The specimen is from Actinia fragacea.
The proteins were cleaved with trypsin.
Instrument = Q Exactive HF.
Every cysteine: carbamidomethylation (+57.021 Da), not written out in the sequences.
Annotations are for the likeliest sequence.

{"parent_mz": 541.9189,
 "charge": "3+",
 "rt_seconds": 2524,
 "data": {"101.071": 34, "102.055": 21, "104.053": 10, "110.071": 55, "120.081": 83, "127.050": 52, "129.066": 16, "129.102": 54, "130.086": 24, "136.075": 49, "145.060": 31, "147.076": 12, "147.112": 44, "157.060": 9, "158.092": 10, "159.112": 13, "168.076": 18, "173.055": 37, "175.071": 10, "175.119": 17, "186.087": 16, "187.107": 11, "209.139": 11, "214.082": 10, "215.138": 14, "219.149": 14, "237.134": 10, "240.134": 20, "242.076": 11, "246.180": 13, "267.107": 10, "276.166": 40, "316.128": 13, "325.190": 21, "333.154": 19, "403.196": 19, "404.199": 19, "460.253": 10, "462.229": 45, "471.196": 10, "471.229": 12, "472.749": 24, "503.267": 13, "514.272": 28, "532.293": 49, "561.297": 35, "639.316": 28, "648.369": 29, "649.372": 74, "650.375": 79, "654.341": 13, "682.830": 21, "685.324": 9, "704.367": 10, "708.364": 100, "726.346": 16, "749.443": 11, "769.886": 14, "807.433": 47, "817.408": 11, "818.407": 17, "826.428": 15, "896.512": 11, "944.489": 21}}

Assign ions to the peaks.
* 708.36 = y6
* 120.08 = imm. F
* 110.07 = imm. H
* 807.43 = y7
* 462.23 = y4
* 276.17 = y2
* 173.06 = b2
* 561.30 = y5
* 145.06 = a2
* 639.32 = y11(2+)
* 472.75 = y8(2+)
* 944.49 = y8
* 102.06 = imm. E
* 682.83 = y12(2+)
* 175.12 = y1
* 726.35 = y13(2+)
* 242.08 = b3-H2O
* 471.20 = GFEH internal
* 158.09 = y1-NH3

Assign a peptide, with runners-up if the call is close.
GDSSGFEHVFVGETR
Confidence in the match: secure

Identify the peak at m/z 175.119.
That's y1 at m/z 175.119, in other words the last residue (R), charge 1+.

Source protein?
Uridylate-specific endoribonuclease (LOC116293595, A0A6P8HW80, Actinia tenebrosa), residues 149 to 163.